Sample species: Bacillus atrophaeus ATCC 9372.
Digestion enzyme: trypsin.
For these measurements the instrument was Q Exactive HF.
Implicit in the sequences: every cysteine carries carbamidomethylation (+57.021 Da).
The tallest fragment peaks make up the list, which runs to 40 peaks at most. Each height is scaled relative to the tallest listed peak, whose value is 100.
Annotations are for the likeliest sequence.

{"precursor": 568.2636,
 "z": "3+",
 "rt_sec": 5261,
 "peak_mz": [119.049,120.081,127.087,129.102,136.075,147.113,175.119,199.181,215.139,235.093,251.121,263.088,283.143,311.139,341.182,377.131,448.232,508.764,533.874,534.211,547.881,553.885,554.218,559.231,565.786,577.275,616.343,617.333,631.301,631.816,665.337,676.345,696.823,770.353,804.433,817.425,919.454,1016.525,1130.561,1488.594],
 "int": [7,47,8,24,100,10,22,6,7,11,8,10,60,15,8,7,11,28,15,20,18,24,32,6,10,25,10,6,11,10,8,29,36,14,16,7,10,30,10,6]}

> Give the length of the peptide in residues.
Residues: 14.

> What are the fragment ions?
175.12 = y1 | 448.23 = y4 | 577.28 = y5 | 676.35 = y6 | 804.43 = y7 | 919.45 = y8 | 1016.53 = y9 | 508.76 = y9++ | 1130.56 = y10 | 565.79 = y10++ | 631.30 = y11++ | 696.82 = y12++ | 770.35 = y13++ | 311.14 = b2 | 283.14 = a2 | 235.09 = internal MM-CO | 263.09 = internal MM | 341.18 = internal PDK | 377.13 = internal MMN | 120.08 = immonium F | 136.08 = immonium Y

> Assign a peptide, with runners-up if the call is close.
YFMMNPDKVEAAMR (confidence 99%)

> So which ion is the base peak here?
The ion immonium Y accounts for m/z 136.075: the immonium ion of tyrosine.

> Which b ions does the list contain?
b2.